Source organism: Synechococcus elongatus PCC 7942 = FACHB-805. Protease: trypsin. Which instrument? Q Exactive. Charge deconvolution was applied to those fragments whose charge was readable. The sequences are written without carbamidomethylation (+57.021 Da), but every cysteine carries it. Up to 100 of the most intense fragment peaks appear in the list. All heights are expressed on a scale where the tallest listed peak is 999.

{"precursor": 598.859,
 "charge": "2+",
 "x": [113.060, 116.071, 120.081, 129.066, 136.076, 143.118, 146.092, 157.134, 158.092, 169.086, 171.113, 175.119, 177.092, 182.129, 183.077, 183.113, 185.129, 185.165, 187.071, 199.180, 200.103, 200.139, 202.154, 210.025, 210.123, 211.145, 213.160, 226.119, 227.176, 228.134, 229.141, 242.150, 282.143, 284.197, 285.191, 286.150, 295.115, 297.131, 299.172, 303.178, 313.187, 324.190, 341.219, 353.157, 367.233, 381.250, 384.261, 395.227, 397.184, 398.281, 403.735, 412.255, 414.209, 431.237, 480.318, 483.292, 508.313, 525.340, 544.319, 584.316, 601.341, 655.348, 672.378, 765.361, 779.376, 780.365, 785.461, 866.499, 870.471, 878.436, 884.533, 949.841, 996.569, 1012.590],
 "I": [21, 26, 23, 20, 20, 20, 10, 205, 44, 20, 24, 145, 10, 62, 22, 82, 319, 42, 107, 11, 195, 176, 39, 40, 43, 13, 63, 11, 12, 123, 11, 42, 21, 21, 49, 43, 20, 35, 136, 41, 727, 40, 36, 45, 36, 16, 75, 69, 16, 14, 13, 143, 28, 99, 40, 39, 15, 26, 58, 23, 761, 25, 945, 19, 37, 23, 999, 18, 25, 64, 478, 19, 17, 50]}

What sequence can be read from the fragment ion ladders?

Precursor m/z = 598.859, charge = 2+, neutral mass = 1195.703 Da.

Reading from the C-terminal end, the y series starts at water plus a proton (19.018):
y1 175.119: +156.101 = R
y2 303.178: +128.059 = Q
y3 431.237: +128.059 = Q
y4 544.319: +113.082 = L/I
y5 601.341: +57.022 = G
y6 672.378: +71.037 = A
y7 785.461: +113.083 = L/I
y8 884.533: +99.072 = V
y9 1012.590: +128.057 = Q
From the end of the y ladder to the whole peptide (MH+): 184.12 = maybe A + L/I; order not shown

b series read N-terminus first; origin at a proton (1.007):
b2 185.129: +184.122 = maybe A + L/I; order not shown
b3 313.187: +128.058 = Q
b4 412.255: +99.068 = V
b5 525.340: +113.085 = L/I

These singly charged ions give only part of the sequence: <184.122>QVLAGLQQR. I and L are not distinguished.

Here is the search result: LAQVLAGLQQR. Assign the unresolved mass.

- LA: calculated 184.121, observed 184.122
The peptide's calculated mass is 1195.704 Da.

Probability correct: 0.99
Peaks accounted for:
129.07 internal AG
143.12 internal GL-CO
157.13 a2
158.09 y1-NH3
171.11 internal GL
175.12 y1
185.13 b2
185.17 internal VL-CO
200.10 internal AQ
200.14 internal QV-CO
213.16 internal VL
228.13 internal QV
242.15 internal LQ
284.20 internal VLA
285.19 a3
286.15 y2-NH3
299.17 internal AQV
303.18 y2
313.19 b3
341.22 internal QVL
384.26 a4
395.23 b4-NH3
412.26 b4
414.21 y3-NH3
431.24 y3
508.31 b5-NH3
525.34 b5
544.32 y4
584.32 y5-NH3
601.34 y5
655.35 y6-NH3
672.38 y6
785.46 y7
884.53 y8
1012.59 y9